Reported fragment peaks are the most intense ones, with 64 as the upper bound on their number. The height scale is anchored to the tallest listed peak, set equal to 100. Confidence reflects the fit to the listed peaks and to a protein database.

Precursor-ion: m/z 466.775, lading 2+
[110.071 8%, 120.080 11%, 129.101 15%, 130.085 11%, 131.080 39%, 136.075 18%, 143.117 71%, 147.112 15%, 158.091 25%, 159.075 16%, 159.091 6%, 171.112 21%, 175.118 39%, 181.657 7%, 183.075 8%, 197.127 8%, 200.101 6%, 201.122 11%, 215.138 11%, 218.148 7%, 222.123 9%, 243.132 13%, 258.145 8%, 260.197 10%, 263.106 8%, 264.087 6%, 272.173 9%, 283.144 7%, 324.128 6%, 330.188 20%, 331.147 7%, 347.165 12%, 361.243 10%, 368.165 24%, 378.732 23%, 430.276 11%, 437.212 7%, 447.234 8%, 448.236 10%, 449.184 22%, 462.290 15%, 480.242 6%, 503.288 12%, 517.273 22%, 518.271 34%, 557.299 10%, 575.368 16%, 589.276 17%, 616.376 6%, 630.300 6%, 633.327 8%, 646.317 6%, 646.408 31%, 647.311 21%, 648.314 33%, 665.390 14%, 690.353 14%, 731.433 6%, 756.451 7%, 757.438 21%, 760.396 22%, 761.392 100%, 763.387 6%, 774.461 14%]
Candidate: SAQALTTLK
Estimated confidence: 99%
Also possible: none
Mods: none | Explained intensity: 24% | Bond coverage: 7 of 8 | Species: Mycobacterium tuberculosis | Order taken from the database: S1-A2
What each peak is:
- y(1)-H2O, 129.101
- y(1)-NH3, 130.085
- a(2), 131.080
- y(1), 147.112
- b(2), 159.075
- y(2), 260.197
- y(3), 361.243
- y(7)-H2O++, 378.732
- y(4), 462.290
- y(5), 575.368
- y(6), 646.408
- y(7)-H2O, 756.451
- y(7)-NH3, 757.438
- y(7), 774.461

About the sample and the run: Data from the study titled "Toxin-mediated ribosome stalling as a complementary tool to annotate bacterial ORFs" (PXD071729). This one is from Mycobacterium tuberculosis H37Rv. The proteins had been digested by trypsin. The spectra were recorded on Orbitrap Eclipse.